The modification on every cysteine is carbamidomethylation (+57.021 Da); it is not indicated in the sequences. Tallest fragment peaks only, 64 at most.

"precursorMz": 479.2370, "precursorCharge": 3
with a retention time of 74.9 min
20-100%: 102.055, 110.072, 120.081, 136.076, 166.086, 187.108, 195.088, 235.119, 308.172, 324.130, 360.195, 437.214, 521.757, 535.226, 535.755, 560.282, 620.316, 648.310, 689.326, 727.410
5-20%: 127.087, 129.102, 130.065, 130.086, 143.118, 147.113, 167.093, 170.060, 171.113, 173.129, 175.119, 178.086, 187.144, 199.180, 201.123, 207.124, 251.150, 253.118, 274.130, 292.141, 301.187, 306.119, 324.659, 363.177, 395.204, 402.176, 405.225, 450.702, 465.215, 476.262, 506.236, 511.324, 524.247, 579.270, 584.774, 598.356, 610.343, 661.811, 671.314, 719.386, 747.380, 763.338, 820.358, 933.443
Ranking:
- LGPHAGDVEGHLSF (prob. 0.99)
PTMs: none; Molecular formula: C64H94N18O20; Theoretical neutral mass: 1434.6892 Da; Bonds covered: 12 of 13; Protein match: Apolipoprotein A-IV (APOA4, P06727); Precursor neutral mass: 1434.689 Da; Stretches of unproven order: G6-D7
Annotated peaks:
- y1 +F, 166.086
- y2 +S, 253.118
- y5 +GHL, 560.282
- y6 +E, 689.326
- y11^2, 584.774
- y13^2 +GP, 661.811
- b2 +LG, 171.113
- b4 +PH, 405.225
- b5 +A, 476.262
- b7 +GD, 648.310
- b7^2, 324.659
- b8 +V, 747.380
- b10 +EG, 933.443
- b11^2 +H, 535.755
- y6-H2O, 671.314
- a2, 143.118
- a7, 620.316
- a8, 719.386
- int. GH-CO, 167.093
- int. LS-CO, 173.129
- int. GH, 195.088
- int. LS, 201.123
- int. PH-CO, 207.124
- int. PH, 235.119
- int. HL, 251.150
- int. GPH, 292.141
- int. EGH-H2O, 306.119
- int. GHL, 308.172
- int. EGH, 324.130
- int. GPHA, 363.177
- int. GHLS, 395.204
- int. EGHL, 437.214
- immonium E, 102.055
- immonium H, 110.072
- immonium F, 120.081

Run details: Sample: Homo sapiens. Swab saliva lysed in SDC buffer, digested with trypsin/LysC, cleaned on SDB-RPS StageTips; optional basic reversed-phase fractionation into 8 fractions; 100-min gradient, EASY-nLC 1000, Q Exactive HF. The sample: material: saliva; clinical group: healthy; fraction: 4. How were the ions fragmented? By HCD.